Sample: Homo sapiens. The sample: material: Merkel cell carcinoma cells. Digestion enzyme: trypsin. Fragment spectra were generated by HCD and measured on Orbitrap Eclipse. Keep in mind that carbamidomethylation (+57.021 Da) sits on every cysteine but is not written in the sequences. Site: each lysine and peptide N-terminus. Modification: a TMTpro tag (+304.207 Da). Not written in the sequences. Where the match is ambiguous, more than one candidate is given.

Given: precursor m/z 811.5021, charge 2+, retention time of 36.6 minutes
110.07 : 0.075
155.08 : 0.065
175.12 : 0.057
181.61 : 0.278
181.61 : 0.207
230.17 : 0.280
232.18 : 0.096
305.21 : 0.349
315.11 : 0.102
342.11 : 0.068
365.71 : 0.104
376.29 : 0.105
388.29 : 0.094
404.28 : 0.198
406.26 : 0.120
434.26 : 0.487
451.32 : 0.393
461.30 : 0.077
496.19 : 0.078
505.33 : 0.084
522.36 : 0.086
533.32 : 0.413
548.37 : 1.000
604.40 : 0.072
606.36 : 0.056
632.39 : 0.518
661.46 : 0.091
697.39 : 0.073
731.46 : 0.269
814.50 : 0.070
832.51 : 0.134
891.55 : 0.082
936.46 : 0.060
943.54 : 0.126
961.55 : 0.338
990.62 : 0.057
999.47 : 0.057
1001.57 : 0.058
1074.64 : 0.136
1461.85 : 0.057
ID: EVVVTEIPK
Probability: 99%
Mods: only the fixed ones
Chemical formula: C62[13C]14H130N12[15N]4O21
Calculated mass: 1620.9948 Da
Matched intensity: 67%
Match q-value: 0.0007
Observed mass: 1620.990 Da
Residues whose order the peaks leave open: none
Annotation:
| m/z | ion |
|---|---|
| 305.21 | cleaved tag |
| 406.26 | a1 |
| 434.26 | b1 |
| 451.32 | y1 |
| 505.33 | a2 |
| 533.32 | b2 |
| 548.37 | y2 |
| 604.40 | a3 |
| 632.39 | b3 |
| 661.46 | y3 |
| 731.46 | b4 |
| 814.50 | b5-H2O |
| 832.51 | b5 |
| 891.55 | y5 |
| 943.54 | b6-H2O |
| 961.55 | b6 |
| 990.62 | y6 |
| 1074.64 | b7 |